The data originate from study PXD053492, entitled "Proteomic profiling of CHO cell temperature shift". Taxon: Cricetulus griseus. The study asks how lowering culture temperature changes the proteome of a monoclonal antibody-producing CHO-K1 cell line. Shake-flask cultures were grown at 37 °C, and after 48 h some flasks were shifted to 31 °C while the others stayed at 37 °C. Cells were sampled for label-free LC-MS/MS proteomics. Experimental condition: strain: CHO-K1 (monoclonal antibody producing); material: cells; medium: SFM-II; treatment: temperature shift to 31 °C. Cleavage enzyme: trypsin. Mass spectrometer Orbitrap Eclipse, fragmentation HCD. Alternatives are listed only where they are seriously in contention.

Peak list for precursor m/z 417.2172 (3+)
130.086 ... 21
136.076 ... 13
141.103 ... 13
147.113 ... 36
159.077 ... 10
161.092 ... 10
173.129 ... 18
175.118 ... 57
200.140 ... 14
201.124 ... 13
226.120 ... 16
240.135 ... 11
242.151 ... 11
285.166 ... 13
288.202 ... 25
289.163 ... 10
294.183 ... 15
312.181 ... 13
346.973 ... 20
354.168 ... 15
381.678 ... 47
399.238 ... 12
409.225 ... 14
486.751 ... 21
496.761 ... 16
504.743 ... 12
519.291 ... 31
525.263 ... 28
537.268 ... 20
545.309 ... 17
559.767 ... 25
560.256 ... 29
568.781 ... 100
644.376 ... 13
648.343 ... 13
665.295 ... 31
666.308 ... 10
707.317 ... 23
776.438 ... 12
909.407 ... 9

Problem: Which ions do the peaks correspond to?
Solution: {"y1-NH3+": 130.09, "y1+": 147.11, "a2+": 173.13, "b2+": 201.12, "int(PQ)": 226.12, "b3-H2O+": 240.14, "y2+": 294.18, "y8++": 496.76, "y4+": 519.29, "y9++": 525.26, "y10-H2O++": 559.77, "y10++": 568.78, "y5+": 648.34, "y6+": 776.44}

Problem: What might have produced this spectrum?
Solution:
  ISGSEKEPQFK 0.99